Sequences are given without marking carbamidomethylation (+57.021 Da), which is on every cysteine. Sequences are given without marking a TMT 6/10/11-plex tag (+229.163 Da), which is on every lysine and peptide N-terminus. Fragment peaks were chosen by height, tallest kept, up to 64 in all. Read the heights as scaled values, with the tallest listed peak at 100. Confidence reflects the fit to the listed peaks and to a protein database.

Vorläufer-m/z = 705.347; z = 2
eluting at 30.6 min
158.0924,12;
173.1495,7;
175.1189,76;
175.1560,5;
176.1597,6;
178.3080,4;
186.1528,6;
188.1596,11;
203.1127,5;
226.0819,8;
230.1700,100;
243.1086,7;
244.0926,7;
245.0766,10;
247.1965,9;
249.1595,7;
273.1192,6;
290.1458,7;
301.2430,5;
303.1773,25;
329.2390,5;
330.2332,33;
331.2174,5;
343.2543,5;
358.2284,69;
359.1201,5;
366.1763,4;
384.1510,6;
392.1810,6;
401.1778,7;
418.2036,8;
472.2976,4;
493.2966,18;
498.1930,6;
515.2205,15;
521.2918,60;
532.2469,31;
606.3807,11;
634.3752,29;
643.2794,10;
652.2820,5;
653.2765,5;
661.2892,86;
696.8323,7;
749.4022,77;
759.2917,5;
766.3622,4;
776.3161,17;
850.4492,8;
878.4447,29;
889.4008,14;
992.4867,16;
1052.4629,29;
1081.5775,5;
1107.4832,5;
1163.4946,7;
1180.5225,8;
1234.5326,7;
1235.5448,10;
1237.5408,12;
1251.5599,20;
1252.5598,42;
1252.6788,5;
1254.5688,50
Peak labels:
y1: 175.1189
y2: 290.1458
y3: 418.2036
y4: 532.2469
y5: 661.2892
y6: 776.3161
y7: 889.4008
y8: 1052.4629
b1: 358.2284
b2: 521.2918
b3: 634.3752
b4: 749.4022
b5: 878.4447
b6: 992.4867
y1-NH3: 158.0924
y2-NH3: 273.1192
y3-NH3: 401.1778
y4-NH3: 515.2205
y5-H2O: 643.2794
y6-NH3: 759.2917
a1: 330.2332
a2: 493.2966
a3: 606.3807
a5: 850.4492
precursor-NH3 2+: 696.8323
internal-EN-H2O: 226.0819
internal-NQ: 243.1086
internal-EN: 244.0926
internal-DE: 245.0766
internal-DEN: 359.1201
internal-YID: 392.1810
whole tag: 230.1700
Best candidate: QYIDENQDR
Match probability: 0.99
PTMs: only the fixed ones
Theoretical neutral mass: 1408.6786 Da
Intensity explained: 73%
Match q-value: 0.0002
From protein: Cytosolic non-specific dipeptidase (Cndp2, Q9D1A2)
Position in protein: 9-17
Species: Mus musculus
Measured neutral mass: 1408.679 Da
Residues the ladder does not order: none

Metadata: Species sampled: Mus musculus. Conditions of this sample: material: jejunal tissue. enzyme=trypsin. How were the spectra acquired? On Orbitrap Fusion Lumos, using HCD.